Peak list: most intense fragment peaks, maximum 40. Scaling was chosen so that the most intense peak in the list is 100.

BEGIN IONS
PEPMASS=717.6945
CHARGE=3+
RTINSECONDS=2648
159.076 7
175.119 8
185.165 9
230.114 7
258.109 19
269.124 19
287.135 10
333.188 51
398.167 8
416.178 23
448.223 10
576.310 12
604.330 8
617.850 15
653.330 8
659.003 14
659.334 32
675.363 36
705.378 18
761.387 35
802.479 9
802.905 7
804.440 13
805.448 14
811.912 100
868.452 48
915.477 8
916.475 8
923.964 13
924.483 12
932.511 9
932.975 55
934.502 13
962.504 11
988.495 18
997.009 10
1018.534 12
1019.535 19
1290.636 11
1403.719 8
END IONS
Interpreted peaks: b2 = 159.076; y1 = 175.119; int(TQ) = 230.114; int(QE) = 258.109; b3-H2O = 269.124; b3 = 287.135; y3 = 333.188; b4-H2O = 398.167; b4 = 416.178; y5 = 576.310; y10++ = 617.850; y11++ = 675.363; y13++ = 761.387; y7 = 802.479; y14-H2O++ = 802.905; y14++ = 811.912; y15++ = 868.452; y16-H2O++ = 923.964; y16++ = 932.975; y17-NH3++ = 988.495; y17++ = 997.009
Assignment: GTQEITGDDRFELIKDGTR
Reliability: almost certain
Mods: none
Chemical formula: C90H147N27O34
Calculated monoisotopic mass: 2150.0604 Da
Precursor error: +0.6 ppm
Backbone bonds with an ion: 11 of 18
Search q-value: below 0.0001
Organism: Mus musculus

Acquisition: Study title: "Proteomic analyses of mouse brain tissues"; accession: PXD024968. Sample origin: Mus musculus. Protein cleavage by trypsin. Fragmentation: HCD; instrument: Q Exactive HF.